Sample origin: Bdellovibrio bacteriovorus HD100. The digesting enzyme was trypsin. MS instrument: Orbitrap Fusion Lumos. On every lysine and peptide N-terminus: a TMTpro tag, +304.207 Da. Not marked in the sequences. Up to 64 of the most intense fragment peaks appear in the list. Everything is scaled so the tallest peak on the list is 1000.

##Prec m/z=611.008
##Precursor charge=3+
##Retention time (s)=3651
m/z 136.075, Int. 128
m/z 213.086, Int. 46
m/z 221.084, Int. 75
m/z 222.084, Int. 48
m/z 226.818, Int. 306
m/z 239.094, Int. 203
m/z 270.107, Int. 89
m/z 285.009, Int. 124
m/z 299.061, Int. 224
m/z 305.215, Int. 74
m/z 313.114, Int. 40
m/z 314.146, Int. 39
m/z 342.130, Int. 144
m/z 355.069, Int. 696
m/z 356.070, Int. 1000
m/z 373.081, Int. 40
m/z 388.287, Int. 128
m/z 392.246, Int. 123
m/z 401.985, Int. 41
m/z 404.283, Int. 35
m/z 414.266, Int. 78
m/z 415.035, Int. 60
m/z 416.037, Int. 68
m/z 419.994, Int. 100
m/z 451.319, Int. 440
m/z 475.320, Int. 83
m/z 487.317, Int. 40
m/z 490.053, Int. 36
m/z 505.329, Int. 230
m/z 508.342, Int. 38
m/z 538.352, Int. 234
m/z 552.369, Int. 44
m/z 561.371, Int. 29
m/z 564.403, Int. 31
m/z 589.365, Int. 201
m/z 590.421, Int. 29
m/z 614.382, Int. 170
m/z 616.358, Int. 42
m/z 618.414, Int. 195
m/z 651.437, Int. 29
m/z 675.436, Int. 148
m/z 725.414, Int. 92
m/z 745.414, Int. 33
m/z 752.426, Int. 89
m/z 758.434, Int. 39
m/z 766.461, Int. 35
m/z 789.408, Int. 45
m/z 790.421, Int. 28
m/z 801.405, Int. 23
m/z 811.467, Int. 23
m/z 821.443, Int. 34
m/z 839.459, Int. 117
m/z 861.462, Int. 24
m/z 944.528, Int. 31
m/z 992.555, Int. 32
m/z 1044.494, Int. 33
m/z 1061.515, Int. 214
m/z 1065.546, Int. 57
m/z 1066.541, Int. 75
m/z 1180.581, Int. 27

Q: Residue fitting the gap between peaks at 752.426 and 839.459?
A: It works out to 87.033, which fits serine (S) (residue mass 87.032).

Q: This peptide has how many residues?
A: Peptide length = 11 residues.

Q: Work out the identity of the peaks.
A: imm. Y at 136.075 | tag ion at 305.215 | PED internal at 342.130 | y(1) at 451.319 | b(2) at 475.320 | y(2) at 538.352 | a(3) at 561.371 | b(3) at 589.365 | y(3) at 651.437 | b(4) at 752.426 | y(4) at 766.461 | a(5) at 811.467 | b(5)-H2O at 821.443 | b(5) at 839.459 | y(6) at 992.555 | b(7) at 1065.546 | b(7) iso1 at 1066.541 | b(8) at 1180.581

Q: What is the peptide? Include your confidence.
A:
1. GINYSPEDISK: 99%

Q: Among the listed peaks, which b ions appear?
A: b2, b3, b4, b5, b7 and b8.

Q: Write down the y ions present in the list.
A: y1, y2, y3, y4 and y6.